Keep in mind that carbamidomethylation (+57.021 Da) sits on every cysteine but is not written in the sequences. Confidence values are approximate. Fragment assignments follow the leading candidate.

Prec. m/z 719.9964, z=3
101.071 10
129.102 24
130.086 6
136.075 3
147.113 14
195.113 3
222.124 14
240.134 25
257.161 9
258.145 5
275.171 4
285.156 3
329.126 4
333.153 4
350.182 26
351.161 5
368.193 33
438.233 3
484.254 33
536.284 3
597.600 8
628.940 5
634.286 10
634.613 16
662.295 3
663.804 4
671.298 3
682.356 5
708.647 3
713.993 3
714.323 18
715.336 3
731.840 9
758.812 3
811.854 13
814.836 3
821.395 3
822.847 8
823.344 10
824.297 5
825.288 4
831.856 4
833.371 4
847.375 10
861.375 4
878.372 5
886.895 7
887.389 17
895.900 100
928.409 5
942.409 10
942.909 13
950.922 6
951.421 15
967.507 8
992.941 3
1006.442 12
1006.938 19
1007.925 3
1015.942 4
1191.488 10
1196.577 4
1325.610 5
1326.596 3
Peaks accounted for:
* 147.113 = y1+
* 275.171 = y2+
* 438.233 = y3+
* 682.356 = y5+
* 967.507 = y7+
* 484.254 = y7++
* 1196.577 = y9+
* 1325.610 = y10+
* 731.840 = y11++
* 811.854 = y12++
* 847.375 = y13++
* 895.900 = y14++
* 597.600 = y14+++
* 240.134 = b2+
* 368.193 = b3+
* 536.284 = b5+
* 833.371 = b7+
* 1191.488 = b10+
* 942.409 = b15++
* 1006.442 = b16++
* 129.102 = y1-H2O+
* 130.086 = y1-NH3+
* 257.161 = y2-H2O+
* 258.145 = y2-NH3+
* 886.895 = y14-H2O++
* 887.389 = y14-NH3++
* 950.922 = y15-H2O++
* 951.421 = y15-NH3++
* 222.124 = b2-H2O+
* 350.182 = b3-H2O+
* 713.993 = parent-H2O+++
* 714.323 = parent-NH3+++
* 329.126 = internal PAC
* 101.071 = Imm-Q
* 136.075 = Imm-Y
* 942.909 = b15++ iso1
* 1006.938 = b16++ iso1
Potential peptides: {"[-17.0265]-QKQPACHENDERPFYQK": 0.99}
Modified residues: cyclisation to pyroglutamate on the N-terminus
Elemental formula: C93H136N28O30S
Monoisotopic mass: 2156.9698 Da
Precursor error: -1.1 ppm
Source protein: Kappa-casein (CSN3, P07498)
Species: Homo sapiens
Observed mass: 2156.967 Da
Order not shown by the fragments: Q1-K2, N9-D10, E11-R12, P13-F14

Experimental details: The biological material was derived from Homo sapiens. Fragmentation = HCD.